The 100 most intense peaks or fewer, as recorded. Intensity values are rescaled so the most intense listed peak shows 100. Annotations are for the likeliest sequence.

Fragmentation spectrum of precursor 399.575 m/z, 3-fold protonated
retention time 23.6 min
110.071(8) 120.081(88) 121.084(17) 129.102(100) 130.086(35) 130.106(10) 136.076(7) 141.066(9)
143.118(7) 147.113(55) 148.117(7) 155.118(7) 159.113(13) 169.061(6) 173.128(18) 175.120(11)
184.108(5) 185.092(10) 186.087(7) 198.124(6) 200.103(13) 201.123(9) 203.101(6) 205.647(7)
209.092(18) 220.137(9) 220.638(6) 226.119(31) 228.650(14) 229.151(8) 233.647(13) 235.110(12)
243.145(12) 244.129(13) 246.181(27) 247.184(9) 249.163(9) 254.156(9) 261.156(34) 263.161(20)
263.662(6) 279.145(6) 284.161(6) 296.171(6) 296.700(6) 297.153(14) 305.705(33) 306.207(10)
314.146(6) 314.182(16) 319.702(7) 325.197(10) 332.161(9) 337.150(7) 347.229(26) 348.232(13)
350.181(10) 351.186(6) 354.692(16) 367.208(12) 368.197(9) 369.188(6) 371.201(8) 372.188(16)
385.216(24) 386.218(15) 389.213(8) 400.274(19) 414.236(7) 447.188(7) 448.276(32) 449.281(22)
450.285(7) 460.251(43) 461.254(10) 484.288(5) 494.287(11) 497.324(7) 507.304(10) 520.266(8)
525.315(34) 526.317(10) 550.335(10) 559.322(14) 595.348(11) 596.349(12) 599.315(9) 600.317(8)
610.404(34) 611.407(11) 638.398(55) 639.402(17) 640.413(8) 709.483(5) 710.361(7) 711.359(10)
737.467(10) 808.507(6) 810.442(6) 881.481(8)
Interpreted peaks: 129.102 [y1-H2O] | 130.086 [y1-NH3] | 130.106 [y1-H2O iso1] | 147.113 [y1] | 148.117 [y1 iso1] | 243.145 [y2-H2O] | 244.129 [y2-NH3] | 254.156 [b5-H2O²⁺] | 261.156 [y2] | 263.161 [b5²⁺] | 263.662 [b5²⁺ iso1] | 314.146 [internal-AQN] | 319.702 [b6²⁺] | 325.197 [b3] | 371.201 [y3-H2O] | 372.188 [y3-NH3] | 389.213 [y3] | 460.251 [y4] | 461.254 [y4 iso1] | 507.304 [b5-H2O] | 525.315 [b5] | 526.317 [b5 iso1] | 550.335 [y10²⁺] | 559.322 [y5] | 610.404 [a6] | 611.407 [a6 iso1] | 638.398 [b6] | 639.402 [b6 iso1] | 737.467 [b7] | 808.507 [b8]
ID: PARISLVAQNK
Confidence in the match: near certain
Share of listed intensity explained: 42% | Stretches of unproven order: A2-R3, I4-S5
Probable co-eluting peptide: ANKAVDFTTVK [z=3] - 186.087 [b2] | 246.181 [y2] | 314.182 [b3] | 347.229 [y3] | 385.216 [b4] | 448.276 [y4] | 484.288 [b5] | 595.348 [y5] | 599.315 [b6]

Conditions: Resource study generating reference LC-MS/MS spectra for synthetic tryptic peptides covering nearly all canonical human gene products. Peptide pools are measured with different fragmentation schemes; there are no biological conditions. Tandem mass spectra were obtained by HCD. Source: synthetic peptides.